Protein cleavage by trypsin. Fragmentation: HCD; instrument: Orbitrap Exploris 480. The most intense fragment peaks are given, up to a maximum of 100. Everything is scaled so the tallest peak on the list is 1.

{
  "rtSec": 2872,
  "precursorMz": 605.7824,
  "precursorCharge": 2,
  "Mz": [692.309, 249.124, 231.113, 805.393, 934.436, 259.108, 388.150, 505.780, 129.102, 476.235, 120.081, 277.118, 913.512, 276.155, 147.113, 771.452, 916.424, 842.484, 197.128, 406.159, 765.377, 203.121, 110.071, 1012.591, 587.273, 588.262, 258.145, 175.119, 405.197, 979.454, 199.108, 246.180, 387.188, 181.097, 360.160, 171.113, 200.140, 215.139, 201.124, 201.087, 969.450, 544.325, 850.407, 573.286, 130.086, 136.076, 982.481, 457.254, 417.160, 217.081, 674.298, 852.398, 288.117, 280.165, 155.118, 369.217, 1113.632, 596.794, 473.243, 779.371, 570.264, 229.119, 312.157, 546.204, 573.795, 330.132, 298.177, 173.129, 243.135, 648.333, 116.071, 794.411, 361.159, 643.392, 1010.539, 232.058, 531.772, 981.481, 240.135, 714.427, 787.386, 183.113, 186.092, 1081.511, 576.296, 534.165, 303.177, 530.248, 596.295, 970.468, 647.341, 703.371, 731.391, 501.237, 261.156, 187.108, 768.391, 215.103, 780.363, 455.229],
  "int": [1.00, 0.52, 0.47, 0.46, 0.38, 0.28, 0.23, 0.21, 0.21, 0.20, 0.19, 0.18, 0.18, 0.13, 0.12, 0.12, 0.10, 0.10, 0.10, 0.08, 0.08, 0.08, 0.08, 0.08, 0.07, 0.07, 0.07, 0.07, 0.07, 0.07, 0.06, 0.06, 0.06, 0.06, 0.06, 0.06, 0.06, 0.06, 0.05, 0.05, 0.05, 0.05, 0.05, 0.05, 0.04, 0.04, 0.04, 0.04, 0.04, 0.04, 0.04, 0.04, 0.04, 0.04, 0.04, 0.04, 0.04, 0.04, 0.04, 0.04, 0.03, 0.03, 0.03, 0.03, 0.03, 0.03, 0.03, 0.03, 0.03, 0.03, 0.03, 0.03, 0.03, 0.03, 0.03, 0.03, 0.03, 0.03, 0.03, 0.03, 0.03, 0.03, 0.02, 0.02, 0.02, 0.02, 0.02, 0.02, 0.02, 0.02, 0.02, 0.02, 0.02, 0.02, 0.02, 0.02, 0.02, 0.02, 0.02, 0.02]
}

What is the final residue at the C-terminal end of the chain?
Lysine, i.e. K.

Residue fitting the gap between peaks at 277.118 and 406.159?
Gap: 129.041 | Match: glutamate (E) | Residue mass: 129.043

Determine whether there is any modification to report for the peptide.
Nope.

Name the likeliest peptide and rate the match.
EFEISEAEEK
Estimated probability: 99%

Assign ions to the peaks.
mz,ion
120.081,immonium F
129.102,y1-H2O
130.086,y1-NH3
147.113,y1
173.129,internal IS-CO
183.113,internal IS-H2O
201.087,internal EA
201.124,internal IS
215.139,internal EI-CO
217.081,internal SE
243.135,internal EI
249.124,a2
258.145,y2-H2O
259.108,b2-H2O
276.155,y2
277.118,b2
288.117,internal SEA
330.132,internal EAE
387.188,y3-H2O
388.150,b3-H2O
405.197,y3
406.159,b3
417.160,internal SEAE
476.235,y4
501.237,b4-H2O
588.262,b5-H2O
674.298,y6-H2O
692.309,y6
787.386,y7-H2O
805.393,y7
916.424,y8-H2O
934.436,y8
1081.511,y9

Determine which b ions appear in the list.
b2 and b3.